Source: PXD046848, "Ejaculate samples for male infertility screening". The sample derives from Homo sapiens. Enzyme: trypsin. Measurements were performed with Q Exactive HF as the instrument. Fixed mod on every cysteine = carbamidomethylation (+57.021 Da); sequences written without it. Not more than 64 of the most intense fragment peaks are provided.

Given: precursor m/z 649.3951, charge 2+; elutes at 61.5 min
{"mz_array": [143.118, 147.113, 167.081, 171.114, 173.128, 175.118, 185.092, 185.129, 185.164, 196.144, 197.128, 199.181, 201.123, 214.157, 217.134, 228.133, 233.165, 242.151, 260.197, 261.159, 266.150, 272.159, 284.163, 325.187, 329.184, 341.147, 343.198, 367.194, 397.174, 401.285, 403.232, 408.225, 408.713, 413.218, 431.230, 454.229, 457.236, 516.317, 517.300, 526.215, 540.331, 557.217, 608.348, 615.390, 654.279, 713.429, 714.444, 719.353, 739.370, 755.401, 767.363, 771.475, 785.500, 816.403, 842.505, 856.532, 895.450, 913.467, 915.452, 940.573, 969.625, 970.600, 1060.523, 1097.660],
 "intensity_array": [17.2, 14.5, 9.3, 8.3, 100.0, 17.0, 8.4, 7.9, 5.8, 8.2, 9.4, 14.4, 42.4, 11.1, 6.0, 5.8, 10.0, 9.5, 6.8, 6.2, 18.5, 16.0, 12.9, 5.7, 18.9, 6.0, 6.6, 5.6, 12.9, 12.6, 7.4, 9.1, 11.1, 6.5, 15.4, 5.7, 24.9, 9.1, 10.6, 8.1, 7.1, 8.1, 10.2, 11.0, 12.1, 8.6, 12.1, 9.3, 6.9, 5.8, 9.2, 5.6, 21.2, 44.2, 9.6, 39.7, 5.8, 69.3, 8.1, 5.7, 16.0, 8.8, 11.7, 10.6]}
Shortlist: no peptide assigned
Neutral mass: 1296.776 Da